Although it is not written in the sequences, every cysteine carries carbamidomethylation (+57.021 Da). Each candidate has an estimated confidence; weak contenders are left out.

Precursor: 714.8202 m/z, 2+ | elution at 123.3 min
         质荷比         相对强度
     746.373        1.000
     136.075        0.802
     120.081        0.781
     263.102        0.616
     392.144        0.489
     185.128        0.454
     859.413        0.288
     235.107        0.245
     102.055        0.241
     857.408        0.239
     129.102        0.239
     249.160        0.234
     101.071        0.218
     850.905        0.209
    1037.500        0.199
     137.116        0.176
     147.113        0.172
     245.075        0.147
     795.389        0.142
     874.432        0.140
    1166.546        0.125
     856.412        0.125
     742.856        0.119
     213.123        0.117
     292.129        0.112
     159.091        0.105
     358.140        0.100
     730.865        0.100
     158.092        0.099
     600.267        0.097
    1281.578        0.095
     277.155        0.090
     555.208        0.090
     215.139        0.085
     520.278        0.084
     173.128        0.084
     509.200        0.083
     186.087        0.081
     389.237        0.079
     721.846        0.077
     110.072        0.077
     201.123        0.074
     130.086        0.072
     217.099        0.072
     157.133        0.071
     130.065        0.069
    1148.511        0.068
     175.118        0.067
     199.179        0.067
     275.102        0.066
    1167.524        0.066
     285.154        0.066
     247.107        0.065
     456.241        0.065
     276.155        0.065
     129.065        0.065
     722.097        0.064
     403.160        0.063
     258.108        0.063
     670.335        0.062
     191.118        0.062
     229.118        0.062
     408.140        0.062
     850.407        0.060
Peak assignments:
* 147.113 = y1
* 276.155 = y2
* 389.237 = y3
* 520.278 = y4
* 746.373 = y6
* 874.432 = y7
* 1037.500 = y8
* 1166.546 = y9
* 263.102 = b2
* 392.144 = b3
* 555.208 = b4
* 129.102 = y1-H2O
* 130.086 = y1-NH3
* 857.408 = y7-NH3
* 235.107 = a2
* 245.075 = int. DE
* 292.129 = int. YQ
* 358.140 = int. PEM
* 408.140 = int. DEY
* 600.267 = int. PEMLE
* 101.071 = imm Q
* 102.055 = imm E
* 120.081 = imm F
* 136.075 = imm Y
Candidate: FDEYQPEMLEK
Probability: 0.99
Modifications: none
Elemental formula: C64H93N13O22S
Monoisotopic mass: 1427.6279 Da
Precursor error: -1.4 ppm
Matched intensity: 61%
Observed mass: 1427.626 Da
Order taken from the database: F1-D2, P6-E7

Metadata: The sample originates from Homo sapiens. Recorded for this sample: material: prostate tissue (FFPE radical prostatectomy); extract: whole cell protein extract, SAX fractionated; method: Super-SILAC spike-in reference, Q Exactive. The peptide ions were fragmented by HCD.